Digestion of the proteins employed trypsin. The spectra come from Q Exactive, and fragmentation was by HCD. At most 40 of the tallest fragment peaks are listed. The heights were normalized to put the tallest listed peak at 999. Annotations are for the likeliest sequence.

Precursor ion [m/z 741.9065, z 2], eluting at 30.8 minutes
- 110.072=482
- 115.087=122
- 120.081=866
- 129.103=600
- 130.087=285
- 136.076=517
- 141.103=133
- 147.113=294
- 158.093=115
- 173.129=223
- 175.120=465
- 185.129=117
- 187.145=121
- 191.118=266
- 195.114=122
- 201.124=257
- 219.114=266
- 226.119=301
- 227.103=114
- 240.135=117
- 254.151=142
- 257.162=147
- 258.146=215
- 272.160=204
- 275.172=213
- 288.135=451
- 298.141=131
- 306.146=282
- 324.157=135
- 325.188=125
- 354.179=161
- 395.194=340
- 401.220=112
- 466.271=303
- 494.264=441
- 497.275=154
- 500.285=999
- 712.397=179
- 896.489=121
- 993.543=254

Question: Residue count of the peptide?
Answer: Peptide length = 14 residues.

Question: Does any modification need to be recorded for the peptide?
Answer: No, none.

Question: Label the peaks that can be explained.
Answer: [(500.29, "y4+"), (120.08, "Imm-F"), (129.10, "y1-H2O+"), (288.14, "b3-H2O+"), (494.26, "PPEAV internal"), (395.19, "APPE internal"), (226.12, "PQ internal"), (147.11, "y1+"), (130.09, "y1-NH3+"), (306.15, "b3+"), (191.12, "a2+"), (219.11, "b2+"), (201.12, "SL internal"), (993.54, "y9+"), (173.13, "SL-CO internal"), (258.15, "y2-NH3+"), (275.17, "y2+"), (272.16, "SLA internal"), (354.18, "PQQ internal"), (497.28, "y9++"), (257.16, "y2-H2O+"), (254.15, "SLA-H2O internal"), (324.16, "PPE internal"), (298.14, "PEA internal"), (325.19, "VPQ internal"), (195.11, "PP internal"), (896.49, "y8+"), (185.13, "LA internal"), (227.10, "PE internal"), (401.22, "b4-H2O+")]

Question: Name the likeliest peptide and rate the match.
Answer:
1. AFSLAPPEAVPQQK | 0.99

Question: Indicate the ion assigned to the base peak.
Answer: Ion: y4+. m/z: 500.285. Corresponds to the last 4 residues (PQQK), charge 1+.